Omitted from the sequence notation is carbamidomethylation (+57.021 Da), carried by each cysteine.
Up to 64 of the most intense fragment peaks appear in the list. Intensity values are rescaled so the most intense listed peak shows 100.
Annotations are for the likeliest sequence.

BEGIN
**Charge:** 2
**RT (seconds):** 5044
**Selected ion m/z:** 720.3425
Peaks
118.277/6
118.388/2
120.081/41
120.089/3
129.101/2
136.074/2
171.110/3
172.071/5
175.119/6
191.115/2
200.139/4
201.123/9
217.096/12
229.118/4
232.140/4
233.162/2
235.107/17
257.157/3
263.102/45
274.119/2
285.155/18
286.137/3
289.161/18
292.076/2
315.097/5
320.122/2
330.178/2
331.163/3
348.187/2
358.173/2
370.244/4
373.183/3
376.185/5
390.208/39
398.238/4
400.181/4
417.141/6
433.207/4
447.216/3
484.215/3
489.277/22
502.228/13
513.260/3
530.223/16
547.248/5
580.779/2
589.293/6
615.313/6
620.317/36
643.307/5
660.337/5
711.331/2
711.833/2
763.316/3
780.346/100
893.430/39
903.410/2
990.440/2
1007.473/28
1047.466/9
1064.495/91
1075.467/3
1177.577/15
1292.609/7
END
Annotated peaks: 175.119 (y1 +R), 232.140 (y2 +G), 289.161 (y3 +G), 390.208 (y4 +T), 489.277 (y5 +V), 620.317 (y6 +M), 780.346 (y7 +C), 893.430 (y8 +L), 447.216 (y8 2+), 1007.473 (y9 +N), 1064.495 (y10 +G), 1177.577 (y11 +I), 589.293 (y11 2+), 1292.609 (y12 +D), 263.102 (b2 +FD), 376.185 (b3 +I), 433.207 (b4 +G), 547.248 (b5 +N), 660.337 (b6 +L), 373.183 (y4-NH3), 763.316 (y7-NH3), 990.440 (y9-NH3), 1047.466 (y10-NH3), 580.779 (y11-NH3 2+), 358.173 (b3-H2O), 530.223 (b5-NH3), 643.307 (b6-NH3), 235.107 (a2), 348.187 (a3), 711.331 (prec-H2O 2+), 711.833 (prec-NH3 2+), 171.110 (int. IG), 172.071 (int. GN), 201.123 (int. VT), 229.118 (int. DI), 274.119 (int. LC), 285.155 (int. IGN), 286.137 (int. DIG), 292.076 (int. CM), 398.238 (int. IGNL), 400.181 (int. DIGN), 120.081 (Imm-F)
Proposed peptides: {"FDIGNLCMVTGGR": "firm, 99%"}
PTMs: only the fixed ones; Share of listed intensity explained: 88%; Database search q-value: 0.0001; Source protein: 40S ribosomal protein S4 (AXG93_2167s1280, A0A176W437); Measured neutral mass: 1438.670 Da; Residues whose order the peaks leave open: none

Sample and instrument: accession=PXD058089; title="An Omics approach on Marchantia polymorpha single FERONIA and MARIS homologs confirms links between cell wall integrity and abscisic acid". The sample was taken from Marchantia polymorpha. Experimental condition: run type: fraction series; material: thallus with rhizoids; pooled conditions: Tak-1, Tak-2, Mpfer-1, Mpmri-1; extract: strong cation exchange fractionation; fraction: SCX fraction 7. Proteins were proteolysed with trypsin. The peptide ions were fragmented by HCD; the mass spectrometer was Q Exactive Plus.